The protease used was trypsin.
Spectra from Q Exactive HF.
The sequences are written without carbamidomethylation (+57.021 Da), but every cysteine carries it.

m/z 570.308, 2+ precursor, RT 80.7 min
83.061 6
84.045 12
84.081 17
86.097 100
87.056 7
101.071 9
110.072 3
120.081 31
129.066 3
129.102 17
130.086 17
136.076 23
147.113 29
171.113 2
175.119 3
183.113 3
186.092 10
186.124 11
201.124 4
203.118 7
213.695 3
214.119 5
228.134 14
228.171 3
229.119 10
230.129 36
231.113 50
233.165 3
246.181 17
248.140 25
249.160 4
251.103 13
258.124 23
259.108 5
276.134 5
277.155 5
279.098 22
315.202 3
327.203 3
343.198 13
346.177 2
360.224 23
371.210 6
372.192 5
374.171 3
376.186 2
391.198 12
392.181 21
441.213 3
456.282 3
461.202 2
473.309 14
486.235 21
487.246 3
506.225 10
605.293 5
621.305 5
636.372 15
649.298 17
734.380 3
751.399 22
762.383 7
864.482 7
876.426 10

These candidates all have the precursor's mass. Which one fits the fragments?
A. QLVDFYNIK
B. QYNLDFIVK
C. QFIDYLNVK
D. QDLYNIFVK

Answer: C

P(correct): 0.99
Peak annotations: {"y1": 147.11, "y2": 246.18, "y3": 360.22, "y4": 473.31, "y5": 636.37, "y6": 751.40, "y7": 864.48, "b2": 276.13, "y1-H2O": 129.10, "y1-NH3": 130.09, "y2-H2O": 228.17, "y3-NH3": 343.20, "y4-NH3": 456.28, "y6-NH3": 734.38, "b2-H2O": 258.12, "b2-NH3": 259.11, "b3-H2O": 371.21, "b3-NH3": 372.19, "b4-H2O": 486.24, "b5-H2O": 649.30, "b6-H2O": 762.38, "b7-H2O": 876.43, "a1": 101.07, "a2": 248.14, "internal NV-CO": 186.12, "internal ID-CO": 201.12, "internal NV": 214.12, "internal LN": 228.13, "internal ID": 229.12, "internal YL-CO": 249.16, "internal DY-CO": 251.10, "internal YL": 277.16, "internal DY": 279.10, "internal LNV": 327.20, "internal FID": 376.19, "internal YLN": 391.20, "internal IDY": 392.18, "internal DYLN": 506.23, "imm. Q-NH3": 84.05, "imm. K-NH3": 84.08, "imm. L/I": 86.10, "imm. N": 87.06, "imm. F": 120.08, "imm. Y": 136.08}